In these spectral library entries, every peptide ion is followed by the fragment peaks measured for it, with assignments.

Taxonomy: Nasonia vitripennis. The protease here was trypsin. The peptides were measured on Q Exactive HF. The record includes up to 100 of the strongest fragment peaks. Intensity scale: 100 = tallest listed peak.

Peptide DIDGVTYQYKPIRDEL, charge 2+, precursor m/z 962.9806
136.076 35 imm Y
138.055 16
144.065 6
147.113 15
169.134 6
175.119 22
186.074 10
197.129 6
199.180 57
201.124 39 a2
204.087 14
215.141 7
216.098 16
217.082 6
227.175 61
229.118 14 b2
240.134 5 int. GVT-H2O
243.134 6 y2-H2O
244.166 18
251.103 16
258.144 6 int. GVT
274.188 46
287.171 16
292.130 6
297.155 7
311.172 5
315.166 24
344.144 7 b3
387.151 6
389.214 6
390.239 10
401.166 26 b4
414.233 6
472.240 18 a5
477.272 6
500.235 12 b5
532.267 15 y4
573.289 16 a6
601.286 13 b6
662.848 5 y10++
667.304 23
672.361 12
713.375 24 y11++
715.828 7
724.837 38
742.409 100 y6
746.323 6
751.358 6
768.358 6
782.360 13
791.420 30 y13++
832.000 12
848.937 14 y14++
849.424 12
870.510 26 y7
879.385 64
898.458 17
905.982 12
906.443 11
913.488 12
930.940 6
946.501 8
953.464 6
953.978 17 prec-H2O++
954.474 27 prec-NH3++
976.420 6
993.426 51
994.443 20
1012.531 6
1020.985 9
1021.503 13
1033.568 35 y8
1106.509 17
1141.607 6
1144.602 12 y9-NH3
1161.626 27 y9
1193.542 13
1199.644 7
1200.641 11
1222.613 21
1223.607 34
1237.610 5
1250.564 19
1251.584 13
1324.690 27 y10
1326.697 29
1327.682 15
1351.614 13
1397.734 21
1398.717 15
1425.738 48 y11
1430.661 7
1448.668 81
1450.655 19
1535.674 22
1536.697 17
1696.838 6
1698.774 18
1810.931 6
1811.957 6
Assignment confidence: 90%